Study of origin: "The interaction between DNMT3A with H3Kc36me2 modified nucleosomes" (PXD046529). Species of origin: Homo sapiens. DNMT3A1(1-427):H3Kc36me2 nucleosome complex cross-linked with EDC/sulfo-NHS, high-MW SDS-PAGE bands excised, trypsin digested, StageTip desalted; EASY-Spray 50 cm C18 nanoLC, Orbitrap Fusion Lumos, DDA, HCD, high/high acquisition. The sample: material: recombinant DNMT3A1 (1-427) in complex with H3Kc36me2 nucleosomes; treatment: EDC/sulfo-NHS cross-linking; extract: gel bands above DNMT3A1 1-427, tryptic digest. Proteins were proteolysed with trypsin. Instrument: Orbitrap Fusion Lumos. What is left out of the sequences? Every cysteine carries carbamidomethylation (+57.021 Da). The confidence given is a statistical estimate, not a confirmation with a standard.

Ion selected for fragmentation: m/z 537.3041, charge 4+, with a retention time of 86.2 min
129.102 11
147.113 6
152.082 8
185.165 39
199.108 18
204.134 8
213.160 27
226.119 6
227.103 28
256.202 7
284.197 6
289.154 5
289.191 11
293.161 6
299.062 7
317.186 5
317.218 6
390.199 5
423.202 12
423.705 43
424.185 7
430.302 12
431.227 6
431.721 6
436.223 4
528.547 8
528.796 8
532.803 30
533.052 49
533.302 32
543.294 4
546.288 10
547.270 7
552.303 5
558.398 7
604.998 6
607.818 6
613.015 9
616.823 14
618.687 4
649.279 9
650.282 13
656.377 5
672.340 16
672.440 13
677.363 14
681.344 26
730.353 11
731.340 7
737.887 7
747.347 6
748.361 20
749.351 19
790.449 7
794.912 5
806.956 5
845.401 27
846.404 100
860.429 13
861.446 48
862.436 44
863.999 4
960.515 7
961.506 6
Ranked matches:
* (ac)-HLQLAIRNDEELNKLLGK: 70%
* none of these: 30%
Neutral mass: 2145.187 Da
What each peak is: 129.102: y1-H2O | 147.113: y1 | 152.082: a1 | 204.134: y2 | 284.197: LLG internal | 293.161: b2 | 317.218: y3 | 430.302: y4 | 532.803: prec-H2O++++ | 533.052: prec-NH3++++ | 533.302: prec-NH3++++ 13C | 543.294: b9-H2O++ | 552.303: b9++ | 558.398: y5 | 607.818: b10-H2O++ | 616.823: b10++ | 618.687: y16+++ | 656.377: y17+++ | 672.340: b11-H2O++ | 672.440: y6 | 681.344: b11++ | 737.887: b12++ | 794.912: b13++ | 806.956: y14++